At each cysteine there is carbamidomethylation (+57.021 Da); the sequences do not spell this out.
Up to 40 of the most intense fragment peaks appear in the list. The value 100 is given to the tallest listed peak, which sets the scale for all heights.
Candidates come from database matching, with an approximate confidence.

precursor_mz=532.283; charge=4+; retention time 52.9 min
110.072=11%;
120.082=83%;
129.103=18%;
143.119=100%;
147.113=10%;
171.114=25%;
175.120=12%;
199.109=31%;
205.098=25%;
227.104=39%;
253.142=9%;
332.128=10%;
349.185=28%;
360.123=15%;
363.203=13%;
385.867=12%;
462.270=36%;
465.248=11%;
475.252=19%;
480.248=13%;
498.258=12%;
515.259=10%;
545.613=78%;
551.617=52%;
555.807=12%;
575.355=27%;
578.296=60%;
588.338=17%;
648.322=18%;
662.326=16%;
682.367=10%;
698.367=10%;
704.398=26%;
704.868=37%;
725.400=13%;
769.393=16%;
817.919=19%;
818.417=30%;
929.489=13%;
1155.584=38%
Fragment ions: 147.113 -> y1+ | 475.252 -> y4+ | 588.338 -> y5+ | 725.400 -> y6+ | 363.203 -> y6++ | 929.489 -> y8+ | 465.248 -> y8++ | 1155.584 -> y10+ | 578.296 -> y10++ | 385.867 -> y10+++ | 551.617 -> y15+++ | 171.114 -> b2+ | 129.103 -> y1-H2O+ | 648.322 -> y12-H2O++ | 704.868 -> y13-H2O++ | 769.393 -> y14-H2O++ | 817.919 -> y15-H2O++ | 143.119 -> a2+ | 199.109 -> PE-CO internal | 205.098 -> FG internal | 227.104 -> PE internal | 498.258 -> PELSA internal | 110.072 -> imm. H | 120.082 -> imm. F | 818.417 -> y15-H2O++ iso1
Best match: GLFGVPELSAPEGFHIAQEK (probable)
Modified residues: none | Calculated monoisotopic mass: 2125.0844 Da | Neutral mass: 2125.103 Da

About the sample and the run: Species: Homo sapiens. Protease: trypsin. Which fragmentation method? HCD.